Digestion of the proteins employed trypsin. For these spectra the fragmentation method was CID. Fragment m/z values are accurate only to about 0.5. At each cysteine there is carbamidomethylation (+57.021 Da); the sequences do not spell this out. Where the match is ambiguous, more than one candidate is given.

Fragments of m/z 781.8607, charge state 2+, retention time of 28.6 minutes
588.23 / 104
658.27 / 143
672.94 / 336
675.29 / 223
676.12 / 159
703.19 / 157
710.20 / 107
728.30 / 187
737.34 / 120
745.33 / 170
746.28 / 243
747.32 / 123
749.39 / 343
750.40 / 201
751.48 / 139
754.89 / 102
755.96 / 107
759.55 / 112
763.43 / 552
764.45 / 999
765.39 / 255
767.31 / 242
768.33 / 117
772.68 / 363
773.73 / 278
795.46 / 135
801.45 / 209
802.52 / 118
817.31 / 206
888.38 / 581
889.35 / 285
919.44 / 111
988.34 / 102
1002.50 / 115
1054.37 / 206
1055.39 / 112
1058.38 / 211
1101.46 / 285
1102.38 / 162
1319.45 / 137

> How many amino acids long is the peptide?
It has 15 residues.

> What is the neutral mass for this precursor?
1561.707 Da, obtained as 2 × (m/z − 1.00728).

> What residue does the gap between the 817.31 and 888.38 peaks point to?
Between the peaks lies a gap of 71.07, matching alanine (A), for which the residue mass is 71.04.

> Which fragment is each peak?
588.23 y5, 658.27 b7-NH3, 672.94 y13^2, 675.29 b7, 703.19 y6, 728.30 b8-H2O, 746.28 b8, 747.32 b8 M+1, 772.68 precursor-H2O^2, 817.31 y7, 888.38 y8, 889.35 y8 M+1, 1058.38 b11-H2O, 1101.46 y10, 1102.38 y10 M+1, 1319.45 b13

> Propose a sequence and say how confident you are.
SMSGVNVANDTDQPK - 99%